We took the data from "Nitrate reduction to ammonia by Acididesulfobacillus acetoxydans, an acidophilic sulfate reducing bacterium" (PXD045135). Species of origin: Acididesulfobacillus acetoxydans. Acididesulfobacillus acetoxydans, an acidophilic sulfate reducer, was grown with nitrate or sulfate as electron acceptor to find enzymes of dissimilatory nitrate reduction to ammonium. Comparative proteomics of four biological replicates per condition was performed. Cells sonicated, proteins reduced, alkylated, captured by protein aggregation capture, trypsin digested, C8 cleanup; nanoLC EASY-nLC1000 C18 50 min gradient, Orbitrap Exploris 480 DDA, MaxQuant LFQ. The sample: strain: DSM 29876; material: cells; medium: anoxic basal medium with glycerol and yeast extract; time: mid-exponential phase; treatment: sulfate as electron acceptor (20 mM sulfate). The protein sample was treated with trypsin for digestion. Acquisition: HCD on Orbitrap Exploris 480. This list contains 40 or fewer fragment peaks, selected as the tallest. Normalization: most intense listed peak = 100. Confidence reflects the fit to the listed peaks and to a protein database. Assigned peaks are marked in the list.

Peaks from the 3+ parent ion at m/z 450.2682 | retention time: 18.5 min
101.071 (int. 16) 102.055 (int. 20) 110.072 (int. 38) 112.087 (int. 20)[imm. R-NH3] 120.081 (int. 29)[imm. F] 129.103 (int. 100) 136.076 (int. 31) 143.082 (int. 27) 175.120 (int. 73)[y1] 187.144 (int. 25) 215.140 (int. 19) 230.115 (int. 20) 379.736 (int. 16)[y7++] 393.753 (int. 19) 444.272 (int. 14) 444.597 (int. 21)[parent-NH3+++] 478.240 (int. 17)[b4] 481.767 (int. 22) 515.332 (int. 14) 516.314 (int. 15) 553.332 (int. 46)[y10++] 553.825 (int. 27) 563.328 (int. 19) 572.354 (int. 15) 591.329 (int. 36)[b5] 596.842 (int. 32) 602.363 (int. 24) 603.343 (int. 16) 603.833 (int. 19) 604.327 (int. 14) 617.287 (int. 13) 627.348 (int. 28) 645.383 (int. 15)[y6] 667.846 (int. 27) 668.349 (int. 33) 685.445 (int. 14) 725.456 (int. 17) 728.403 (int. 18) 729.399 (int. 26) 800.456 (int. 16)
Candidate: SRFSILGSAVRR
Conf.: 90%
Calculated mass: 1347.7735 Da
Precursor mass error: +6.9 ppm
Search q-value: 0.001
From protein: DsrC-like domain protein (DEACI_4132, A0A8S0WAB5)
Residues: 2-13
Taxon: Acididesulfobacillus acetoxydans
Measured neutral mass: 1347.783 Da
Residues whose order the peaks leave open: S1-R2, F3-S4, G7-R11